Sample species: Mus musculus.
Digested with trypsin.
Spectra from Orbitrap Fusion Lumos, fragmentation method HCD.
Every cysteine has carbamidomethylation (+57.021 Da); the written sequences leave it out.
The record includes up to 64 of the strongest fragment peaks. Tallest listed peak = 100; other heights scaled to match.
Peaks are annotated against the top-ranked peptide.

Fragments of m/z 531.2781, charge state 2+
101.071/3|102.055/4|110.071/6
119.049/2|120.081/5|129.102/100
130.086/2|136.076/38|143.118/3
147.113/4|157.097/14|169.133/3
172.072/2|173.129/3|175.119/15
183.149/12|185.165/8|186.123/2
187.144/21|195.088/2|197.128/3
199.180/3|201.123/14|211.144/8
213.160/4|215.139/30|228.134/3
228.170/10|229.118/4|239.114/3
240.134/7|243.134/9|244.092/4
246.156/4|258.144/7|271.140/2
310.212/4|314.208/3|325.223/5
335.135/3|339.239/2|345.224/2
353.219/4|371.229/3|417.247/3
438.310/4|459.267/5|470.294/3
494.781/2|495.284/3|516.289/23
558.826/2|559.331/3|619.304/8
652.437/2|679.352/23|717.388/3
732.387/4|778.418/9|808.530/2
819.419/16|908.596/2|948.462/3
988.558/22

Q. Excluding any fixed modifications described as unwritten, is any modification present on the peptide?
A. No, there is none to report.

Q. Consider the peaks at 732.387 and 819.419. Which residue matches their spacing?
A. Gap: 87.032 | Match: serine (S) | Residue mass: 87.032

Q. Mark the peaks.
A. 102.055 E immonium; 175.119 y1; 215.139 a2; 243.134 b2; 417.247 y3; 619.304 y5; 732.387 y6; 819.419 y7; 948.462 y8

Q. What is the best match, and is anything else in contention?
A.
* LESLSDLER, probability 0.99

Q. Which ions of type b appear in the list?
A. b2.

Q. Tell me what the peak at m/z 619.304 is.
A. The m/z 619.304 peak is y5, meaning the last 5 residues (SDLER), charge 1+.

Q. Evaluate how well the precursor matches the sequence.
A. Compared with the calculated m/z (531.2773), the error amounts to +1.5 ppm.